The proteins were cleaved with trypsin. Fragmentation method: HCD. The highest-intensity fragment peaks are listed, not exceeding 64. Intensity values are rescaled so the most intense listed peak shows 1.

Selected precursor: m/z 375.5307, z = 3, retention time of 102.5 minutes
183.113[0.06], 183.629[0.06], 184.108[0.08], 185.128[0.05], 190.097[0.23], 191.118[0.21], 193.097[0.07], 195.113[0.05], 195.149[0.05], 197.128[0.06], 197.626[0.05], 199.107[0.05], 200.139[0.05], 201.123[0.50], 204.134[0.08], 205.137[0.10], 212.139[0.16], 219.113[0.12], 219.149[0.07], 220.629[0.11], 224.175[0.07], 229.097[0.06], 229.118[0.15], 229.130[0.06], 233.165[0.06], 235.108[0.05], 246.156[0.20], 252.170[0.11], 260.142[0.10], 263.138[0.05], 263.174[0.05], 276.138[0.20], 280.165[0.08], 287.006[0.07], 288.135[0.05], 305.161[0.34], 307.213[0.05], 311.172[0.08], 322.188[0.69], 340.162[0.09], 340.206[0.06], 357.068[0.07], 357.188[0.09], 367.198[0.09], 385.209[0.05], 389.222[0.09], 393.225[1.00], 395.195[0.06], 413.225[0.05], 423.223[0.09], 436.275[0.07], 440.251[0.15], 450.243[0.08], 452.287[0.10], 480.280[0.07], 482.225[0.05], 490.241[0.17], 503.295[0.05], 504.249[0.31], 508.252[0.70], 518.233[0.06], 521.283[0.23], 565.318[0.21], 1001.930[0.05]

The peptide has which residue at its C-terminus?
Residue: arginine (R).

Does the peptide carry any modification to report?
Yes, it carries oxidation on M1.

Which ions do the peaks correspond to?
y2 +FR = 322.19, y3 +A = 393.23, y4 +D = 508.25, y5^2 +L = 311.17, b2 +M(ox)K = 276.14, b3 +L = 389.22, b3^2 = 195.11, b4 +D = 504.25, y2-NH3 = 305.16, y4-H2O = 490.24, b2-CH4SO = 212.14, b4-CH4SO = 440.25, internal-AF-CO = 191.12, internal-LD-CO = 201.12, internal-AF = 219.11, internal-LD = 229.12

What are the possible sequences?
M(ox)KLDLDAFR (0.99)

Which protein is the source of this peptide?
Polyphosphate kinase-2-related domain-containing protein (CT1082, Q8KDG8), residues 1 to 9.

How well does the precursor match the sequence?
Theory gives m/z 375.5305; the error is then +0.6 ppm.